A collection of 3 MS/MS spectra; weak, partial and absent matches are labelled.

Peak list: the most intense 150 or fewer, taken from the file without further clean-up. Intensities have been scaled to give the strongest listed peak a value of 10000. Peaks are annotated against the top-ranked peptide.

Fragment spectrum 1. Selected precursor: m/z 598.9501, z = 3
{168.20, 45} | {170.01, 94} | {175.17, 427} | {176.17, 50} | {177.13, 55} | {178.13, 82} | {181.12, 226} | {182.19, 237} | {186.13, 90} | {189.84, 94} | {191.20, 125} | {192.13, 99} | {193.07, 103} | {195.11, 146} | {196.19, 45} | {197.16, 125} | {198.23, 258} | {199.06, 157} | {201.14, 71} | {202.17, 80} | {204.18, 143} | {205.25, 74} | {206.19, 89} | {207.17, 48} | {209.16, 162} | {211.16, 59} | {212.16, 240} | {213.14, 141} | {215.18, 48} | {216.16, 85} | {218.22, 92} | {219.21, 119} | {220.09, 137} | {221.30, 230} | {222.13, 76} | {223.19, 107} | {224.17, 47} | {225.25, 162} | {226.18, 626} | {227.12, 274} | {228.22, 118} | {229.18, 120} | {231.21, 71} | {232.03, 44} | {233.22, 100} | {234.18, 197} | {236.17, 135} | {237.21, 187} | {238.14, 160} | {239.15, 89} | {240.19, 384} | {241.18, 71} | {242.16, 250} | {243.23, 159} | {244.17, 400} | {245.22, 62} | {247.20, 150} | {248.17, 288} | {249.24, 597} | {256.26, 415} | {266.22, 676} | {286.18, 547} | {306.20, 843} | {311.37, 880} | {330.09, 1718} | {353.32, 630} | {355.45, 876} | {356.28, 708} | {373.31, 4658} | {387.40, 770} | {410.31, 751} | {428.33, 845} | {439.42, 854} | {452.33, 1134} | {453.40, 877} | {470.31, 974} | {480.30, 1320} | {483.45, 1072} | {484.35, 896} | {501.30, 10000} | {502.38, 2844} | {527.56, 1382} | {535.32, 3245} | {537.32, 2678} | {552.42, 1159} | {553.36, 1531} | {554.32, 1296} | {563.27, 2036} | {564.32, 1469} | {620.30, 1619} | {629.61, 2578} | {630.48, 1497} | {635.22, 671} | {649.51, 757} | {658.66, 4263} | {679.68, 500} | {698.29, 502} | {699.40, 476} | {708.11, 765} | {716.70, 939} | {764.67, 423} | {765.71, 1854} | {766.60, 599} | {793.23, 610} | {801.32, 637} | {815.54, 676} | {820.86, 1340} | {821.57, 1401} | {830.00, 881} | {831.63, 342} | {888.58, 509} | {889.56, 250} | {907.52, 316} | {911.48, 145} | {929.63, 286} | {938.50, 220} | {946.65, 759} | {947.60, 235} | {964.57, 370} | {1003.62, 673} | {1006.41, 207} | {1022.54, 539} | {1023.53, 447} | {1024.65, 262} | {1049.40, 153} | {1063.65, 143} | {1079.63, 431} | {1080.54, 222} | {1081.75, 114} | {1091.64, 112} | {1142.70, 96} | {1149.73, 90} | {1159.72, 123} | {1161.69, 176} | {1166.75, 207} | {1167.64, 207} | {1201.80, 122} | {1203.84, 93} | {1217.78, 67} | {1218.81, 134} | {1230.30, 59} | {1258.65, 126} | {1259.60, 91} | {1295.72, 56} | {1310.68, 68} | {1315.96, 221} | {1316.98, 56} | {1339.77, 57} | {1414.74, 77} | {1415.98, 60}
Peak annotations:
ion	m/z
y1 +R	175.17
y4 +PTQ	501.30
y5 +K	629.61
y6 +S	716.70
y7 +D[Carbamidomethyl]	888.58
y8 +D	1003.62
y11²⁺ +PSQ	658.66
y11³⁺	439.42
y12²⁺ +V	708.11
y13²⁺ +D	765.71
y14³⁺ +Q	553.36
b2 +HQ	266.22
b4 +DV	480.30
b8	907.52
b9 +D[Carbamidomethyl]	1079.63
b10 +S	1166.75
y3-NH3	387.40
y4-H2O	483.45
b2-H2O	248.17
b2-NH3	249.24
b14-H2O³⁺	535.32
a3	353.32
a4	452.33
b9 isotope	1080.54
Likeliest peptide: HQDVPSQDD[Carbamidomethyl]SKPTQR
Chance of being right: 0.50
Runners-up: HQDVPSQD[Carbamidomethyl]DSKPTQR, 0.20

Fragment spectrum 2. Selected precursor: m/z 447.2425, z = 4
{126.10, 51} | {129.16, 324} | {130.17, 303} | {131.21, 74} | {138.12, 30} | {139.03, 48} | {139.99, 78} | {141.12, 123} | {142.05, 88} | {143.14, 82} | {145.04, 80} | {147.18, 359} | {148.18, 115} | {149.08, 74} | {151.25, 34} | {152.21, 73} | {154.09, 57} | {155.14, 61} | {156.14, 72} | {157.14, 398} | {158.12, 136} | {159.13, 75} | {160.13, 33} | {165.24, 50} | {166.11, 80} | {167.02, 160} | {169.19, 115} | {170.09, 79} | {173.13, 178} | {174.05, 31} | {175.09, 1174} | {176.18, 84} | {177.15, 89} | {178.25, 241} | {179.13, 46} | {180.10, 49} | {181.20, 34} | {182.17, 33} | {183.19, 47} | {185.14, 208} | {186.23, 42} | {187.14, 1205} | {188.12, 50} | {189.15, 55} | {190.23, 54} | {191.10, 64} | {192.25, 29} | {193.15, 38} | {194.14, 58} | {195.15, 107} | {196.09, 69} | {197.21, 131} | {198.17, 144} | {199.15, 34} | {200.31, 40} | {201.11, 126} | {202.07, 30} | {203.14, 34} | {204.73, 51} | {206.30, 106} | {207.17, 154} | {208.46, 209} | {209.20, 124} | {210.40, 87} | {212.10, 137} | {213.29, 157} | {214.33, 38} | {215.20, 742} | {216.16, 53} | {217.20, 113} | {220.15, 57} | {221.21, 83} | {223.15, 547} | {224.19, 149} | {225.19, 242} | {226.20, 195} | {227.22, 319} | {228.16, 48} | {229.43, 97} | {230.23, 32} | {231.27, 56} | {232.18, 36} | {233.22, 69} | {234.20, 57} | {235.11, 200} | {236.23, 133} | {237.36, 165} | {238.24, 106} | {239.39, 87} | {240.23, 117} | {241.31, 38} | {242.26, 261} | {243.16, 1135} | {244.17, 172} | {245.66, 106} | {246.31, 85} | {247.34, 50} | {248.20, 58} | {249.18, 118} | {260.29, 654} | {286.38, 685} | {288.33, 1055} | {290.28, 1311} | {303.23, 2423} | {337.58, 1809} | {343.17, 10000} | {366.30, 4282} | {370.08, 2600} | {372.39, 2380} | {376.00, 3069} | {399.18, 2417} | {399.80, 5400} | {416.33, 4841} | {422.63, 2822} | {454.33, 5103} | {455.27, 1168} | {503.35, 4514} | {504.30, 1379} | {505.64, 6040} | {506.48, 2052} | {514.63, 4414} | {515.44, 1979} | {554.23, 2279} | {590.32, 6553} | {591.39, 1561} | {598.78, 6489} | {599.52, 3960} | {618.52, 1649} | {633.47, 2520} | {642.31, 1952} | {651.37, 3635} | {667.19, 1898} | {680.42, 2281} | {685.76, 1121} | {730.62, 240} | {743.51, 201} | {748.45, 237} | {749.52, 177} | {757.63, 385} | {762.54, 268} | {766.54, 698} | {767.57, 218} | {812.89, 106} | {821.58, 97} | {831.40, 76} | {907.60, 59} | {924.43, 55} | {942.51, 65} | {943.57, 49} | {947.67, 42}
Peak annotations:
ion	m/z
y1 +R	175.09
y2 +Q	303.23
y3 +L	416.33
y4 +S	503.35
y5 +S	590.32
y11²⁺	618.52
y12²⁺ +P	667.19
b4	454.33
b9²⁺	514.63
b10³⁺ +P	376.00
b11²⁺ +A	598.78
b11³⁺	399.80
b12²⁺ +S	642.31
b13²⁺ +S	685.76
y1-H2O	157.14
y3-NH3	399.18
b12-H2O²⁺	633.47
a1	129.16
b4 isotope	455.27
y4 isotope	504.30
y5 isotope	591.39
Likeliest peptide: RPAQ[Deamidated]PHRPSPASSLQR
Chance of being right: 0.65
Runners-up: R[Deamidated]PAQPHRPSPASSLQR, 0.20
Protein match: SH3 and PX domain-containing protein 2A (SH3PXD2A, Q5TCZ1)

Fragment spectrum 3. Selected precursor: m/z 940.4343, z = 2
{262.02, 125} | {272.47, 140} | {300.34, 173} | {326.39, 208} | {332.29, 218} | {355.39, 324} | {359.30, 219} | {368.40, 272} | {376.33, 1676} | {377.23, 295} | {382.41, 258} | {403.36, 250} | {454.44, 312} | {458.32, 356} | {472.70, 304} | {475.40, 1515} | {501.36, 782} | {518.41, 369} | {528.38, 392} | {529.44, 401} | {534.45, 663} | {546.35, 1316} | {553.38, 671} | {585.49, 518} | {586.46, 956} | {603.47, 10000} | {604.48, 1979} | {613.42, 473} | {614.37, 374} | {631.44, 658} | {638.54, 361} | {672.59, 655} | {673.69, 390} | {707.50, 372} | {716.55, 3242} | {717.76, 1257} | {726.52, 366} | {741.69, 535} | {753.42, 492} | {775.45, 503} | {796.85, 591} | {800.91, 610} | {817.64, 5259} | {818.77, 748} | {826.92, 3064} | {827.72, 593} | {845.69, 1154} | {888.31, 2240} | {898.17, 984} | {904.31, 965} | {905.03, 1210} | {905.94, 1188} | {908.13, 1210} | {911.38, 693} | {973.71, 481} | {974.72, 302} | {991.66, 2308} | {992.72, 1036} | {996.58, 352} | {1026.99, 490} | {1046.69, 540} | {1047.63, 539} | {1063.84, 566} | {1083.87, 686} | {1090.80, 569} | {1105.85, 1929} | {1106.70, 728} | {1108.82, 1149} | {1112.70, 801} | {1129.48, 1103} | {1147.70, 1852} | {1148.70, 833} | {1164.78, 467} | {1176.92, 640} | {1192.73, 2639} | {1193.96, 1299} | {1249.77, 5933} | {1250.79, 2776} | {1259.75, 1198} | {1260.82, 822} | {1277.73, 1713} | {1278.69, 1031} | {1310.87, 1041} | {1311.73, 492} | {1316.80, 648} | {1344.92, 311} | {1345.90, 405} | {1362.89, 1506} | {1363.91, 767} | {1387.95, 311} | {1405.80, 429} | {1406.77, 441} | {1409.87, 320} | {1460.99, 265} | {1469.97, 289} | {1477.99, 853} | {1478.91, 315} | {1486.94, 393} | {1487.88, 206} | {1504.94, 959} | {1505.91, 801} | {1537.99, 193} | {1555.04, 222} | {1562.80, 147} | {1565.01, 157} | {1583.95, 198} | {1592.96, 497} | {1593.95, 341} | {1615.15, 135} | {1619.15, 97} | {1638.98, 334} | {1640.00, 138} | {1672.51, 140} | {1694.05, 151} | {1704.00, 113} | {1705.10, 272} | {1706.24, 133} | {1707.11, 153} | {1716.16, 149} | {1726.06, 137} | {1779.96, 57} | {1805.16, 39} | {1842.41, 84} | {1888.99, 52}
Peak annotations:
ion	m/z
y3 +NSR	376.33
y4 +V	475.40
y5 +A	546.35
y6 +G	603.47
y7 +I	716.55
y8 +T[Formyl]	845.69
y15	1592.96
b8	888.31
b10 +M[Oxidation]T[Formyl]	1164.78
b11 +I	1277.73
b13 +GA	1405.80
b14 +V	1504.94
y3-NH3	359.30
y4-NH3	458.32
y5-H2O	528.38
y5-NH3	529.44
y6-H2O	585.49
y6-NH3	586.46
y13-H2O	1345.90
b5-NH3	613.42
b10-NH3	1147.70
b11-H2O	1259.75
b12-H2O	1316.80
b14-H2O	1486.94
a11	1249.77
y3 isotope	377.23
y6 isotope	604.48
b10-NH3 isotope	1148.70
b11-H2O isotope	1260.82
b11 isotope	1278.69
b13 isotope	1406.77
b14 isotope	1505.91
y15 isotope	1593.95
Likeliest peptide: WTNDLGSNM[Oxidation]T[Formyl]IGAVNSR
Chance of being right: 0.85
Runners-up: WTNDLGS[Formyl]NM[Oxidation]TIGAVNSR, 0.05
Calculated monoisotopic mass: 1878.8530 Da
Precursor mass error: +0.5 ppm
Protein match: Avidin (AVD, P02701)

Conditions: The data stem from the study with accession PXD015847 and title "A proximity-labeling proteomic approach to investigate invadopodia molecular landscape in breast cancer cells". The specimen is from Homo sapiens. BioID proximity biotinylation was used to map the in-cell neighbours of the invadopodia protein Tks5 in MDA-MB-231 breast cancer cells seeded on gelatin. Biotinylated proteins captured from cells expressing full-length Tks5-BirA*, PX-domain-deleted Tks5-BirA* (short form, not localized to invadopodia) or BirA* alone were compared by label-free quantification, with biological duplicates each injected three times. Protease: trypsin. Instrument of acquisition: LTQ Orbitrap Velos. Fragment masses are of low resolution, good to about 0.5 m/z.